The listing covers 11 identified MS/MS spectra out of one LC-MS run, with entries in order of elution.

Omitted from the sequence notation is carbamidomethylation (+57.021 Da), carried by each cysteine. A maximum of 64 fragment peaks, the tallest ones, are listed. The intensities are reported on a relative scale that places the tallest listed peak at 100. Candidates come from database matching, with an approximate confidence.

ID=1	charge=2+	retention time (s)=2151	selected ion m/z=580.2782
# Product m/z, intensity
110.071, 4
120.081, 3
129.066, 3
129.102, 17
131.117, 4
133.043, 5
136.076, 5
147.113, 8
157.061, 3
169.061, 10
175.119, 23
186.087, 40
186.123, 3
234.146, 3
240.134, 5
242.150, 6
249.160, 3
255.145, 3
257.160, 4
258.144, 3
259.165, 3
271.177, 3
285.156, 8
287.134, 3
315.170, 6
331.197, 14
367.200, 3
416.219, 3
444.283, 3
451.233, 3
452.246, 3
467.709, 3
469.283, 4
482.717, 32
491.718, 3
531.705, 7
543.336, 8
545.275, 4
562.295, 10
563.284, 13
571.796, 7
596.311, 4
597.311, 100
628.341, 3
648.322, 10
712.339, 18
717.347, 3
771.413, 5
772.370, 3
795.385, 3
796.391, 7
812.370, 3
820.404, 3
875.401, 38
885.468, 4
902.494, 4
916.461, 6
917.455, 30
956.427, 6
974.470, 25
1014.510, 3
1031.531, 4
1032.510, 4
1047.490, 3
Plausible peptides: {"GQVYDPNNPR": "99%"}
Error: +0.1 ppm
Observed mass: 1158.542 Da
Annotated peaks: 136.08 immonium Y | 169.06 b2-17 | 175.12 y1 | 186.09 b2 | 255.15 y2-17 | 257.16 a3 | 285.16 b3 | 597.31 y5 | 712.34 y6 | 875.40 y7 | 974.47 y8

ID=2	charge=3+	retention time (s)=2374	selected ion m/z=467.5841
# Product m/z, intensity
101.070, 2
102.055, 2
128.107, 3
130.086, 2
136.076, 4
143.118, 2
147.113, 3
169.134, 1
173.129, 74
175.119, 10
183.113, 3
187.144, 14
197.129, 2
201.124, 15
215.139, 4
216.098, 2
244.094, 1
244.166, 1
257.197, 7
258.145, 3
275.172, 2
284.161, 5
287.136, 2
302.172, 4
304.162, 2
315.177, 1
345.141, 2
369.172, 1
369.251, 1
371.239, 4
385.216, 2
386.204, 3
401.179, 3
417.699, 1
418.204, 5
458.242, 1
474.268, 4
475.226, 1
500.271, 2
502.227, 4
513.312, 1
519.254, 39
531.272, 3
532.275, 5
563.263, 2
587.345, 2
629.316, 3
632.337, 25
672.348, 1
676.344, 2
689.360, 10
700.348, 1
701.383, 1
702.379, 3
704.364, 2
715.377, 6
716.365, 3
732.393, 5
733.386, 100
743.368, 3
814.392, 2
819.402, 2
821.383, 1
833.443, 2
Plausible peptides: {"KLEEEANLAQQK": "90%"}
Error: -0.2 ppm
Observed mass: 1399.730 Da
Annotated peaks: 101.07 immonium Q | 102.06 immonium E | 130.09 y1-17 | 147.11 y1 | 258.15 y2-17 | 275.17 y2 | 385.22 y3-18 | 386.20 y3-17 | 474.27 y4 | 500.27 b4 | 587.35 y5 | 629.32 b5 | 700.35 b6 | 701.38 y6 | 814.39 b7

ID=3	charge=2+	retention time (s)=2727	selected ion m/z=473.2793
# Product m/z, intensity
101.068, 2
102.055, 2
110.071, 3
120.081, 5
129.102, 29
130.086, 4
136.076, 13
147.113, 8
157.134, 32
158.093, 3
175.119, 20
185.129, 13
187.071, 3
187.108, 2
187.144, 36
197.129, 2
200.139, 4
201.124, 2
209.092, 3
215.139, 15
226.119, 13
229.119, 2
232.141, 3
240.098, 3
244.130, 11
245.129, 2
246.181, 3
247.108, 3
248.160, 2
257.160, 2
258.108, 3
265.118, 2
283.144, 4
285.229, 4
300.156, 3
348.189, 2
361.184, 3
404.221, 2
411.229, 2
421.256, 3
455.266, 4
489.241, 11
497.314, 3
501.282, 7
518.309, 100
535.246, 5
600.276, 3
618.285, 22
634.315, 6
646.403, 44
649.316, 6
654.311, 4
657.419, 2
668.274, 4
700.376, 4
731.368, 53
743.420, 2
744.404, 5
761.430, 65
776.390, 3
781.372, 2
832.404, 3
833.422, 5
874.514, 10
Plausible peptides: {"ALDKPFVR": "99%"}
Error: -0.3 ppm
Observed mass: 944.544 Da
Annotated peaks: 120.08 immonium F | 157.13 a2 | 158.09 y1-17 | 175.12 y1 | 185.13 b2 | 201.12 internal LD-28 | 229.12 internal LD | 244.13 internal DK | 245.13 internal PF | 257.16 y2-17 | 300.16 b3 | 411.23 b4-17 | 421.26 y3 | 501.28 y4-17 | 518.31 y4 | 646.40 y5 | 743.42 y6-18 | 744.40 y6-17 | 761.43 y6 | 874.51 y7

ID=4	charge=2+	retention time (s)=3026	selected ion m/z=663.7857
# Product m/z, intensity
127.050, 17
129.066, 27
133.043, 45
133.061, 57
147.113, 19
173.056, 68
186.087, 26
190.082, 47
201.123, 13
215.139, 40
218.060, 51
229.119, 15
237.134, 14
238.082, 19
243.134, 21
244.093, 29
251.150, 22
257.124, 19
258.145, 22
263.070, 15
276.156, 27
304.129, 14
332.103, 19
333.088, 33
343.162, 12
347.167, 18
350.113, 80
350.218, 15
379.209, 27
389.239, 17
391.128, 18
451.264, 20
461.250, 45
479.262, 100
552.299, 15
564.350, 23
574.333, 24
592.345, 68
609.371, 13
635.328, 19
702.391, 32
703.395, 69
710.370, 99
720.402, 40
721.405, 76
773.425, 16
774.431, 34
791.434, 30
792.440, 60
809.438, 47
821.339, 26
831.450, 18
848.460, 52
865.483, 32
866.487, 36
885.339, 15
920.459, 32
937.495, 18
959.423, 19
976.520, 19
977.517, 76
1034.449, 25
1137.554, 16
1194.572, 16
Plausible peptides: {"VENVEM(ox)FDGDR": "90%"}
Error: +0.8 ppm
Observed mass: 1325.557 Da
Annotated peaks: 201.12 a2 | 229.12 b2 | 343.16 b3 | 347.17 y3 | 821.34 y7-64 | 885.34 y7 | 1034.45 y9-64
Likely also present: GADM(ox)QVGTYIEK (2+), giving 129.07 b2 | 147.11 y1 | 244.09 b3 | 276.16 y2 | 389.24 y3 | 391.13 b4 | 552.30 y4 | 710.37 y6 | 809.44 y7 | 937.50 y8

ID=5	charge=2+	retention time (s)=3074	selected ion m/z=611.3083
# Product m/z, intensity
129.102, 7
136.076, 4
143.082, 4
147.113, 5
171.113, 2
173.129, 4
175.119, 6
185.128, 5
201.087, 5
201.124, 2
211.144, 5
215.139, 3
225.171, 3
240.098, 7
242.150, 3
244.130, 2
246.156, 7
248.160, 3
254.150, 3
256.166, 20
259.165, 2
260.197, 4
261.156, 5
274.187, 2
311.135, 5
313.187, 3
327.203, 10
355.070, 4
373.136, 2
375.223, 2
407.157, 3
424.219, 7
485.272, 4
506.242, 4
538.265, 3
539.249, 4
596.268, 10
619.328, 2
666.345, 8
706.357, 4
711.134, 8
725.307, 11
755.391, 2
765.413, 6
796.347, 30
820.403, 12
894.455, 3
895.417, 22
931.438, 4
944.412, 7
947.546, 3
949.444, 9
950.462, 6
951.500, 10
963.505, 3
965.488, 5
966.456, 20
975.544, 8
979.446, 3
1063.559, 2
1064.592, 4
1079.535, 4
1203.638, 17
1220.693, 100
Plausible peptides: {"AALAVAEGDYNK": "99%"}
Error: -1.4 ppm
Observed mass: 1220.602 Da
Annotated peaks: 129.10 y1-18 | 136.08 immonium Y | 143.08 b2 | 147.11 y1 | 242.15 internal AVA | 244.13 y2-17 | 256.17 b3 | 261.16 y2 | 327.20 b4 | 373.14 internal AEGD | 424.22 y3 | 539.25 y4 | 596.27 y5 | 725.31 y6 | 796.35 y7 | 895.42 y8 | 966.46 y9 | 1079.54 y10

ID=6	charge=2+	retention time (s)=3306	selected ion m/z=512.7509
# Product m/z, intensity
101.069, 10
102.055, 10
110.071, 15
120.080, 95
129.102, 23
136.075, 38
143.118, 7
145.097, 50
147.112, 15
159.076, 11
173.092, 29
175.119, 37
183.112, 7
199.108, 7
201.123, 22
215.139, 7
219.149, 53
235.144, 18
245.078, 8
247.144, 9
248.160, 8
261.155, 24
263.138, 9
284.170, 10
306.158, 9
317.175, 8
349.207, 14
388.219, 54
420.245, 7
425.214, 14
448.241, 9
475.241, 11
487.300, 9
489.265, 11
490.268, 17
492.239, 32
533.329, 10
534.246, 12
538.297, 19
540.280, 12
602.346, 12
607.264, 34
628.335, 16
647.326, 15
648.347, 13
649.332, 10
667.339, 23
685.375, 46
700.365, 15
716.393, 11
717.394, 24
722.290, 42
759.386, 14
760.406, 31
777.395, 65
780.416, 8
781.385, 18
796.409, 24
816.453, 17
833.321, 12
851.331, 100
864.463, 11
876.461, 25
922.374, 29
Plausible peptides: {"EDIEIYSR": "90%"}
Error: -0.0 ppm
Observed mass: 1023.487 Da
Annotated peaks: 102.06 a1 | 136.08 immonium Y | 175.12 y1 | 245.08 b2 | 425.21 y3 | 538.30 y4 | 649.33 y5-18 | 667.34 y5
Likely also present: TAEDDWMR (2+), giving 173.09 b2 | 306.16 y2 | 492.24 y3 | 607.26 y4 | 722.29 y5 | 851.33 y6 | 922.37 y7

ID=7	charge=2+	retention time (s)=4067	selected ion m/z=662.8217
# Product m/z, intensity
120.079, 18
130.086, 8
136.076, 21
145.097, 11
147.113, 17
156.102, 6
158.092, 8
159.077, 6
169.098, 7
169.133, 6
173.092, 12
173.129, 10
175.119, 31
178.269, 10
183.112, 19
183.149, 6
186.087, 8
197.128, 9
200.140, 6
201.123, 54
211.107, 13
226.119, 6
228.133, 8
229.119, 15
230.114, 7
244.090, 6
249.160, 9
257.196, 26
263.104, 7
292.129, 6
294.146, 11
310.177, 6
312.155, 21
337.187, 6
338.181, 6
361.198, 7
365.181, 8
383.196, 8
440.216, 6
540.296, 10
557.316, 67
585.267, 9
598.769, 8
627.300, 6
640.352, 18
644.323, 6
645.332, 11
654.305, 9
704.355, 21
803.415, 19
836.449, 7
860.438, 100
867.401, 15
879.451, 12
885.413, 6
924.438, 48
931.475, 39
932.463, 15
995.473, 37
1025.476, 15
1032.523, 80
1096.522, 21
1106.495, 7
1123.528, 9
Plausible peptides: {"EVTAGYM(ox)PVWR": "99%"}
Error: +0.5 ppm
Observed mass: 1323.629 Da
Annotated peaks: 136.08 immonium Y | 158.09 y1-17 | 175.12 y1 | 201.12 a2 | 211.11 b2-18 | 229.12 b2 | 230.11 internal TAG | 292.13 internal AGY | 312.16 b3-18 | 361.20 y2 | 383.20 b4-18 | 440.22 b5-18 | 540.30 y4-17 | 557.32 y4 | 640.35 y5-64 | 654.31 prec-17^2 | 704.36 y5 | 803.42 y6-64 | 860.44 y7-64 | 924.44 y7 | 931.48 y8-64 | 995.47 y8 | 1032.52 y9-64 | 1096.52 y9

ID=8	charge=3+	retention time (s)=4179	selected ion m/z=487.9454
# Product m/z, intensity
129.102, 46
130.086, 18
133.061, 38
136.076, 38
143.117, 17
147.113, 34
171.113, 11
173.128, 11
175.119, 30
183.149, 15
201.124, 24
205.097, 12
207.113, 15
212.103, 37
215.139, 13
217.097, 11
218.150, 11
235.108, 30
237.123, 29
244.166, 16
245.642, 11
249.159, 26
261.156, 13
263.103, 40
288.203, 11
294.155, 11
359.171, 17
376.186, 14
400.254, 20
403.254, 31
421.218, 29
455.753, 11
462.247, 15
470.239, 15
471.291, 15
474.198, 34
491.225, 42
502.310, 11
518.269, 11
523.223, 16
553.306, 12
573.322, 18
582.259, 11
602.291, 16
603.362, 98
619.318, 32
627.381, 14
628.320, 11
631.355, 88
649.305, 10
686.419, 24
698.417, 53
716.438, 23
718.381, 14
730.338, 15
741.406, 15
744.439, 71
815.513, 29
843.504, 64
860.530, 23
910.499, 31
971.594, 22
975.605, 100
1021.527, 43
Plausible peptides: {"TYRPILVKPNFN": "99%"}
Error: +0.3 ppm
Observed mass: 1460.814 Da
Annotated peaks: 133.06 y1 | 136.08 immonium Y | 237.12 a2 | 263.10 y2-17 | 359.17 internal PNF | 421.22 b3 | 474.20 y4-17 | 491.23 y4 | 518.27 b4 | 602.29 y5-17 | 603.36 a5 | 619.32 y5 | 631.36 b5 | 716.44 a6 | 718.38 y6 | 744.44 b6 | 815.51 a7 | 843.50 b7 | 971.59 b8

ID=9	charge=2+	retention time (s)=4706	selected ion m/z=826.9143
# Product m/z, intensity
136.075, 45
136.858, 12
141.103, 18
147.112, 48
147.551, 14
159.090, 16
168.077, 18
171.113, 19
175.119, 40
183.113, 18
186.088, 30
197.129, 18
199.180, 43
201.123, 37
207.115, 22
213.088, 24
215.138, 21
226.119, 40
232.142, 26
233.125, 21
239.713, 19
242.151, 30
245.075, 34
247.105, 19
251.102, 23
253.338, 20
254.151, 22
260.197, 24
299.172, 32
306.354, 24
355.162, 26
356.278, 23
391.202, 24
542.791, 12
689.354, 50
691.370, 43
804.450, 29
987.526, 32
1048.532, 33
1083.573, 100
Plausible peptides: {"FKDDVEDICLSALK": "90%"}
Error: +0.8 ppm
Observed mass: 1651.814 Da
Annotated peaks: 147.11 y1 | 260.20 y2 | 391.20 b3 | 691.37 y6 | 804.45 y7 | 1048.53 y9

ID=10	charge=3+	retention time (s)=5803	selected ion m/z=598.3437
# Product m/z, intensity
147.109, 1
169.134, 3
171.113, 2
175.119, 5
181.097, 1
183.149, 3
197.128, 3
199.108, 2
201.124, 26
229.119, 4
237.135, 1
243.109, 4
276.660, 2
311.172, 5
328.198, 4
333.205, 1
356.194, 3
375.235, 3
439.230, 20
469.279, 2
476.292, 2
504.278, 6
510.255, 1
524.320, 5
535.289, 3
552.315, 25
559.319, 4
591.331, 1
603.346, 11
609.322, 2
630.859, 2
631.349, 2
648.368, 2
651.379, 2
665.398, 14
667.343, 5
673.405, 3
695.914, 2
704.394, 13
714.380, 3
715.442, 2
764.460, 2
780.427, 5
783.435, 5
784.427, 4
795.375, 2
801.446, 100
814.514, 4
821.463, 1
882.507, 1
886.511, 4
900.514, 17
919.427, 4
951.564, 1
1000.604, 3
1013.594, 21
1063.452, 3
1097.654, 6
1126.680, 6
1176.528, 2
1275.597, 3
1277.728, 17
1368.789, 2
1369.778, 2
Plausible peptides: {"DIPVNQIIVPTVETVR": "99%"}
Error: -0.1 ppm
Observed mass: 1792.009 Da
Annotated peaks: 169.13 internal PV-28 | 171.11 internal PT-28 | 175.12 y1 | 181.10 internal PT-18 | 197.13 internal PV | 199.11 internal PT | 201.12 a2 | 229.12 b2 | 243.11 internal NQ | 311.17 internal PVN | 356.19 internal NQI | 375.24 y3 | 439.23 internal PVNQ | 469.28 internal NQII | 504.28 y4 | 552.32 internal PVNQI | 603.35 y5 | 665.40 internal PVNQII | 667.34 b6 | 704.39 y6 | 780.43 b7 | 783.44 y7-18 | 784.43 y7-17 | 801.45 y7 | 882.51 y8-18 | 900.51 y8 | 1013.59 y9 | 1126.68 y10 | 1368.79 y12

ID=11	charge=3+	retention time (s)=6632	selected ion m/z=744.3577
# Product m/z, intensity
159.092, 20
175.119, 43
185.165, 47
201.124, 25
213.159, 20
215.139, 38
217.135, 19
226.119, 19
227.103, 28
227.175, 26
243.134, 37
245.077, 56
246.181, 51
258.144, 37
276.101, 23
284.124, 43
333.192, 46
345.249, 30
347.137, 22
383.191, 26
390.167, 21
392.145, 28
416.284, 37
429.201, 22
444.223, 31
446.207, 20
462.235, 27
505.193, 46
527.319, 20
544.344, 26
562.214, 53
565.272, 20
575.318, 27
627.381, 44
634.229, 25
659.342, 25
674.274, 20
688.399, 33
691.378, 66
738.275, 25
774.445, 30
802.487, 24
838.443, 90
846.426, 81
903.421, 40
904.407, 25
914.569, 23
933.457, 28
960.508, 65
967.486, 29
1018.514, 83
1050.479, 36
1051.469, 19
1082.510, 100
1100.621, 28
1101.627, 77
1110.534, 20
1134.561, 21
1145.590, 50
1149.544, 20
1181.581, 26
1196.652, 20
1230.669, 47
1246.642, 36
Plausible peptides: {"LVGPEYDEFVDEFM(ox)QAVVK": "99%"}
Error: +0.4 ppm
Observed mass: 2230.051 Da
Annotated peaks: 185.17 a2 | 213.16 b2 | 246.18 y2 | 284.12 internal GPE | 345.25 y3 | 347.14 internal M(ox)QA | 383.19 internal VGPE | 390.17 internal PEY | 392.15 internal DEF | 416.28 y4 | 446.21 internal M(ox)QAV | 505.19 internal PEYD | 527.32 y5-17 | 544.34 y5 | 627.38 y6-64 | 659.34 b6 | 691.38 y6 | 774.45 y7-64 | 838.44 y7 | 903.42 b8 | 967.49 y8 | 1018.51 y9-64 | 1050.48 b9 | 1082.51 y9 | 1149.54 b10 | 1181.58 y10

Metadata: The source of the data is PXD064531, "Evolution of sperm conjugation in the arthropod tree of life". Sample conditions: organism: Cuerna striata; material: spermatostyles (pooled from several males); extract: SDS-PAGE gel slice, in-gel tryptic digest; fraction: gel slice 2. The peptides come from proteins digested with trypsin. Measured on Orbitrap Fusion Lumos.